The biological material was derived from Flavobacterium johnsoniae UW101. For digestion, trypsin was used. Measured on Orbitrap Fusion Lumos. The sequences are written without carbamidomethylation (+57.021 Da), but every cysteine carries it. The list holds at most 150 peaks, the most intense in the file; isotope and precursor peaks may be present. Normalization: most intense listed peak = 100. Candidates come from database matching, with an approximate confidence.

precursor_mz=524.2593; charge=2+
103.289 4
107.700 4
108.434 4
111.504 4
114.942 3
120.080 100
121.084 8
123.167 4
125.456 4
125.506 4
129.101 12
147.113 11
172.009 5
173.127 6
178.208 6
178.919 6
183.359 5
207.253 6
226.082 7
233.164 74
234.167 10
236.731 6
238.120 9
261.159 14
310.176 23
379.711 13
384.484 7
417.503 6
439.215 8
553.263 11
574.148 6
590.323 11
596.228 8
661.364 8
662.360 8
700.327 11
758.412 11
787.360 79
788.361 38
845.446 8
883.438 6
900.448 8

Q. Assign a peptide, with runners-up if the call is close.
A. FLSFNEYK (very high)

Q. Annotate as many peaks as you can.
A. 120.080: immonium F, 121.084: immonium F 13C, 129.101: y1-H2O, 147.113: y1, 233.164: a2, 234.167: a2 13C, 261.159: b2, 310.176: y2, 439.215: y3, 553.263: y4, 700.327: y5, 787.360: y6, 788.361: y6 13C, 900.448: y7
Looks chimeric with: LSSPATLNSR, charge 2, m/z 523.28; its peaks: 590.323: y5, 661.364: y6, 758.412: y7, 845.446: y8